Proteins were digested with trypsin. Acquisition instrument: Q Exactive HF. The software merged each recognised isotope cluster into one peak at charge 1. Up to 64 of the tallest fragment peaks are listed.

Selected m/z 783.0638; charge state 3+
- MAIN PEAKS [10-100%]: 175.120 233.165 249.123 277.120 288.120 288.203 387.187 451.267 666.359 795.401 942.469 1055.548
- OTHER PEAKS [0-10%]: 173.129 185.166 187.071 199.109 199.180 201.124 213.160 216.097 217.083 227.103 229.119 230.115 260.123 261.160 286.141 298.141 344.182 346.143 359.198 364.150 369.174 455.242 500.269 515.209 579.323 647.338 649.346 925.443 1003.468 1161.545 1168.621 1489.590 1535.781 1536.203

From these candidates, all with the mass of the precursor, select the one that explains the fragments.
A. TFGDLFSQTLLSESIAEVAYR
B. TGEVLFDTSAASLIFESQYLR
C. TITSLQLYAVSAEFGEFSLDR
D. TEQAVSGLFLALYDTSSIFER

TGEVLFDTSAASLIFESQYLR (B). Tally of matched b and y ions: 2 for A, 13 for B, 1 for C and 1 for D.

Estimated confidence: firm
Explained peaks: 175.120 -> y1 | 288.203 -> y2 | 451.267 -> y3 | 579.323 -> y4 | 666.359 -> y5 | 795.401 -> y6 | 942.469 -> y7 | 1055.548 -> y8 | 1168.621 -> y9 | 288.120 -> b3 | 387.187 -> b4 | 500.269 -> b5 | 647.338 -> b6 | 925.443 -> y7-17 | 369.174 -> b4-18 | 1003.468 -> b10-18 | 1161.545 -> b12-18 | 260.123 -> a3 | 173.129 -> int SL-28 | 185.166 -> int VL-28 | 187.071 -> int GE | 201.124 -> int SL | 213.160 -> int VL | 216.097 -> int SQ | 217.083 -> int DT | 229.119 -> int EV | 230.115 -> int SAA | 233.165 -> int LF-28 | 249.123 -> int FE-28 | 261.160 -> int LF | 277.120 -> int FE | 286.141 -> int GEV | 346.143 -> int FDT-18 | 364.150 -> int FDT